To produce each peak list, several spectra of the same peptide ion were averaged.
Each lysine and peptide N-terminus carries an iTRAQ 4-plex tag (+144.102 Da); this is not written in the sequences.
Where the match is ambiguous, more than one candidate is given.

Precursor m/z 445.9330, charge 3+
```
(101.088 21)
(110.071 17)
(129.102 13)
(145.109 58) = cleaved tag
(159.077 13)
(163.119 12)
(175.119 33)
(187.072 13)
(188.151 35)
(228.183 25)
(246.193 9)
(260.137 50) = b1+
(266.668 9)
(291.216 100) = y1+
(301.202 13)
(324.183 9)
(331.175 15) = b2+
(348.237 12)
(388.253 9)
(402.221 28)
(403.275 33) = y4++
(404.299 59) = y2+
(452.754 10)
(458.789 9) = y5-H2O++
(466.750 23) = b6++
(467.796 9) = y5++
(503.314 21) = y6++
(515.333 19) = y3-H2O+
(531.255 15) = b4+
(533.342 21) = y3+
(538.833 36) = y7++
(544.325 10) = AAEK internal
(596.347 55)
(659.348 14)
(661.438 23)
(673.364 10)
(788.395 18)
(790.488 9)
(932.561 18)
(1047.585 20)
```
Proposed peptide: DAAEKELK
Match confidence: near certain, 99%
Mods: only the fixed ones | Elemental formula: C50[13C]9H102N13[15N]3O18 | Explained intensity: 52% | Residues whose order the peaks leave open: none

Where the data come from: Sample: Arabidopsis thaliana. Peptide fragmentation: HCD.